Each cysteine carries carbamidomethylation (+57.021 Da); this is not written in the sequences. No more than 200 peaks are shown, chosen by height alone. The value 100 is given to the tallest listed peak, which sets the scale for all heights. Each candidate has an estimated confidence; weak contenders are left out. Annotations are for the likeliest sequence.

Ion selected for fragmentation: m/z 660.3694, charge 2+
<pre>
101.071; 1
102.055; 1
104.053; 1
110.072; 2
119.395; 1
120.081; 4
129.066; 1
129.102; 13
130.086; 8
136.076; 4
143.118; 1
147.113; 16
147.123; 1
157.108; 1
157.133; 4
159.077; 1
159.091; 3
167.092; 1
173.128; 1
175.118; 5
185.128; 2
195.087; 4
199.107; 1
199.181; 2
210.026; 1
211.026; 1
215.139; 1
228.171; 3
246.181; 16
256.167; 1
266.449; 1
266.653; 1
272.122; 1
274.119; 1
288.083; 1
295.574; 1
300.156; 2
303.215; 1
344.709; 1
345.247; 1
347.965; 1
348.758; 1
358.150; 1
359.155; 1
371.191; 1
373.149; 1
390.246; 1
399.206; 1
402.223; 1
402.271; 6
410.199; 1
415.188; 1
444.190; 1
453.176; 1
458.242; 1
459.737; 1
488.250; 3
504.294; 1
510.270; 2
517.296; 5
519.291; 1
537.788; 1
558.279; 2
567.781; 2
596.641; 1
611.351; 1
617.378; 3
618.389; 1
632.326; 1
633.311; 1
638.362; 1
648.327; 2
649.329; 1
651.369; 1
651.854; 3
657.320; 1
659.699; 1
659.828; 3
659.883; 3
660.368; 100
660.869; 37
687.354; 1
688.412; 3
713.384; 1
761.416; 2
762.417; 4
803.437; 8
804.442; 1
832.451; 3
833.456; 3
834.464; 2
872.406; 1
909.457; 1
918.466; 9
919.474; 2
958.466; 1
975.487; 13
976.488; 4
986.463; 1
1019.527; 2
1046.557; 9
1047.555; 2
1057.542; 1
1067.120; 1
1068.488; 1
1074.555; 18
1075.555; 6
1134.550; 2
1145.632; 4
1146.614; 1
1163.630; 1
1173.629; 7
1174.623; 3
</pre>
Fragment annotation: 129.102 y1-H2O; 130.086 y1-NH3; 136.076 Imm-Y; 147.113 y1; 228.171 y2-H2O; 246.181 y2; 256.167 internal-GVV; 272.122 internal-DGV; 288.083 internal-DDG; 344.709 b6^2+; 345.247 y3; 371.191 internal-DGVV; 402.223 b7^2+; 402.271 y4; 459.737 b8^2+; 488.250 b9^2+; 504.294 b4; 517.296 y5; 537.788 b10^2+; 617.378 b5; 632.326 y6; 651.369 precursor-H2O^2+; 651.854 precursor-NH3^2+; 660.368 precursor^2+; 660.869 precursor^2+ 13C; 688.412 b6; 803.437 b7; 804.442 b7 13C; 918.466 b8; 919.474 b8 13C; 958.466 b9-NH3; 975.487 b9; 976.488 b9 13C; 1046.557 a10; 1047.555 a10 13C; 1057.542 b10-NH3; 1074.555 b10; 1075.555 b10 13C; 1145.632 y11-H2O; 1146.614 y11-NH3; 1163.630 y11; 1173.629 b11; 1174.623 b11 13C
Best match: RYALLADDGVVK
Chance of being right: 99%
PTMs: none; Formula: C59H98N16O18; Error: -0.2 ppm; Explained intensity: 76%; Order not shown by the fragments: Y2-L4
Likely co-fragmented peptide: ALDWAIEESKR (2+), giving 175.118 y1; 185.128 b2; 300.156 b3; 303.215 y2; 390.246 y3; 519.291 y4; 648.327 y5; 761.416 y6; 832.451 y7

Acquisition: Sample source (organism): Marchantia polymorpha. Recorded for this sample: run type: fraction series; material: thallus with rhizoids; pooled conditions: Tak-1, Tak-2, Mpfer-1, Mpmri-1; extract: strong cation exchange fractionation; fraction: SCX fraction 8. Proteins were subjected to digestion with trypsin. Run on Q Exactive Plus, fragmented with HCD.